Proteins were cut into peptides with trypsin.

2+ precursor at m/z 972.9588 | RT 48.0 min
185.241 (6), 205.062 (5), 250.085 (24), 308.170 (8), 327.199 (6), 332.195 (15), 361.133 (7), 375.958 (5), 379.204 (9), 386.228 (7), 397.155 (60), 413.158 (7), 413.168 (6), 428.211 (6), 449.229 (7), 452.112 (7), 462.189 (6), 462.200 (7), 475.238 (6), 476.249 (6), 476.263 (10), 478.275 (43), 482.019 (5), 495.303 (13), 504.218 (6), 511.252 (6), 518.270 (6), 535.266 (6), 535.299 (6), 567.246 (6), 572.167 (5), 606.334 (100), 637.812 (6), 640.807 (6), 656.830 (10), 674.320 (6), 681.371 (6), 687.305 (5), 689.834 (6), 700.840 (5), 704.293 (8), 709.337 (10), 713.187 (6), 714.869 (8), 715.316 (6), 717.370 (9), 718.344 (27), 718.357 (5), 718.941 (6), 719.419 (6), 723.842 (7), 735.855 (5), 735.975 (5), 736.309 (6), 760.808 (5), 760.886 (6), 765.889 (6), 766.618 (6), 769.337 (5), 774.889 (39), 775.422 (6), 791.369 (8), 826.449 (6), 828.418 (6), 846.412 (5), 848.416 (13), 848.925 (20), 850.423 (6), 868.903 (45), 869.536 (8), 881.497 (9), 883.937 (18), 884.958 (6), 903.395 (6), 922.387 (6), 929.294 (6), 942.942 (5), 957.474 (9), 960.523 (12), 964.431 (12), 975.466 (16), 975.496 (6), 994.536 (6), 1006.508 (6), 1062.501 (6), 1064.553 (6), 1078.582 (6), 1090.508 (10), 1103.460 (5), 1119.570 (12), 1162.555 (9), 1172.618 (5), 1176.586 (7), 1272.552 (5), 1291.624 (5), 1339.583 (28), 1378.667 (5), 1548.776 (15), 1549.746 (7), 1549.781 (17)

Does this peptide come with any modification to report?
Yes. To report: carbamidomethylation on C19.

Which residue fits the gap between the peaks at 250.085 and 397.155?
The gap equals 147.070 and corresponds to phenylalanine (F), which has a residue mass of 147.068.

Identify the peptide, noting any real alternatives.
1. VHAAVQPGSLDSESGIFAC[Carbamidomethyl] (confidence 0.99)

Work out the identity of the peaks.
606.334  b6
397.155  y3
478.275  b5
774.889  b16++
1339.583  y13
718.344  b15++
250.085  y2
848.925  b17++ M+1
883.937  b18++
1549.781  b16 M+1
1548.776  b16
332.195  int. IFA
848.416  b17++
964.431  p-NH3++
960.523  b10
709.337  b15-H2O++
379.204  b4
308.170  b3
361.133  int. SESG
765.889  b16-H2O++
637.812  b13-NH3++
689.834  b14++
1378.667  b14
1291.624  b13

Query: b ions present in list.
b3, b4, b5, b6, b10, b13, b14, b15, b16, b17 and b18.

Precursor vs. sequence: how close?
The deviation from the calculated m/z of 972.9596 is -0.9 ppm.